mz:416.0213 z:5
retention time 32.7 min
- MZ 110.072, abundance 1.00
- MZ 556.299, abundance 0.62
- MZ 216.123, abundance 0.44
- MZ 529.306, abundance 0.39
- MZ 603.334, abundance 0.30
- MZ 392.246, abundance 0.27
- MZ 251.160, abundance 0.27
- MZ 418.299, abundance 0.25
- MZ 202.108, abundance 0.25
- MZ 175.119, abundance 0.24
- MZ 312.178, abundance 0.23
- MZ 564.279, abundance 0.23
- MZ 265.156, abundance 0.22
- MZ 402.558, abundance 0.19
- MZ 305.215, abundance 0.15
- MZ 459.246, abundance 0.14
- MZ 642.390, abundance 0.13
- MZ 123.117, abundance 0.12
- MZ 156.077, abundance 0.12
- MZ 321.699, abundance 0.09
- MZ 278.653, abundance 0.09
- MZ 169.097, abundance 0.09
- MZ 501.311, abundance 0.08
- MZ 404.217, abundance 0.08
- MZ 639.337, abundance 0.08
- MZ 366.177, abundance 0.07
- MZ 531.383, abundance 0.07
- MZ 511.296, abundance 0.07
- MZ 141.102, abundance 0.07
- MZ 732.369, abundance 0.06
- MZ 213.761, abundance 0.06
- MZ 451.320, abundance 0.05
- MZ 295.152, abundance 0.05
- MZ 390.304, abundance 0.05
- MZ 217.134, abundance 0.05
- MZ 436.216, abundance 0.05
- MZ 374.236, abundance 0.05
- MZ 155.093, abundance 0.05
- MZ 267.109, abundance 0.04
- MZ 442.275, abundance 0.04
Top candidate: [TMTpro]-SHLPTHLDPAM[Oxidation]PFHR
Estimated confidence: firm
Modifications: a TMTpro tag on the N-terminus and oxidation on M11 | Calculated monoisotopic mass: 2075.0696 Da | Explained intensity: 71% | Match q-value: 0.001 | Order not fixed by the main ion series: P4-D8, P9-M11
Fragment assignments: 110.072 = imm H; 141.102 = internal PA-CO; 169.097 = internal PA; 175.119 = y(1); 265.156 = b(2)(2+); 278.653 = y(4)(2+); 295.152 = y(2)-NH3; 305.215 = tag ion; 312.178 = y(2); 321.699 = b(3)(2+); 366.177 = internal HLD; 392.246 = b(1); 402.558 = b(8)(3+); 404.217 = y(7)-CH4SO(2+); 436.216 = y(7)(2+); 459.246 = y(3); 501.311 = a(2); 511.296 = b(2)-H2O; 529.306 = b(2); 556.299 = y(4); 564.279 = internal PTHLD; 603.334 = b(8)(2+); 639.337 = y(5)-CH4SO; 642.390 = b(3)

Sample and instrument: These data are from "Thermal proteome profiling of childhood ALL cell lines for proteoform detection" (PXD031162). Species: Homo sapiens. Sample details: material: cells; health: childhood B cell precursor acute lymphoblastic leukemia; extract: soluble protein after heat treatment; fraction: 55. Digestion of the proteins employed trypsin. Instrument: Q Exactive HF (fragmentation by HCD).